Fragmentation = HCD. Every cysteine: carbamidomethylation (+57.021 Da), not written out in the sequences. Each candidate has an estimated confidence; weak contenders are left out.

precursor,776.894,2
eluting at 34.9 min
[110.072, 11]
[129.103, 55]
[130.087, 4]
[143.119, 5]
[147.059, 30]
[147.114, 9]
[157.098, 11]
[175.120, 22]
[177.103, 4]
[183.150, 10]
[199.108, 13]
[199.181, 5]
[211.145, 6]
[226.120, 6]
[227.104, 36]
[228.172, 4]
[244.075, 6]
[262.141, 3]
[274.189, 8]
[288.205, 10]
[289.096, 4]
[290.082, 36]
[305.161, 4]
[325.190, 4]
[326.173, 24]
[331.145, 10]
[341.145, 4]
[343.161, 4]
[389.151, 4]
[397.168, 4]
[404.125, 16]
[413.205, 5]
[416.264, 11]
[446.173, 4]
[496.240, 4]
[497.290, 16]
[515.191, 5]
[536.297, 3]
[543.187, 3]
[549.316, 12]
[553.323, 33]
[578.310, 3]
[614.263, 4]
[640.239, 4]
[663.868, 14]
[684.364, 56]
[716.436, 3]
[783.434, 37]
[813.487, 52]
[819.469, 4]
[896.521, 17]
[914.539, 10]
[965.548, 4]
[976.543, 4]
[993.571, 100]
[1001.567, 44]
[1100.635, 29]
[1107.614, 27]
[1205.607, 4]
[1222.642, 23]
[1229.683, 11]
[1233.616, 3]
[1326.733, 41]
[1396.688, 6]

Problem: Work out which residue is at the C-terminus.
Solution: Arginine, R.

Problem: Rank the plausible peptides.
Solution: [+43.0058]-GVMDNPLVMHQLR - 99%

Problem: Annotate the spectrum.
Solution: immonium H at 110.072; y1 at 175.120; PL-28 internal at 183.150; PL internal at 211.145; y2 at 288.205; NPL internal at 325.190; b3 at 331.145; MHQ internal at 397.168; y3 at 416.264; b4 at 446.173; VMHQ internal at 496.240; y8^2+ at 497.290; y4-17 at 536.297; b5-17 at 543.187; y4 at 553.323; b6-17 at 640.239; y5 at 684.364; y6 at 783.434; y7 at 896.521; y8-17 at 976.543; y8 at 993.571; y9 at 1107.614; y10-17 at 1205.607; y10 at 1222.642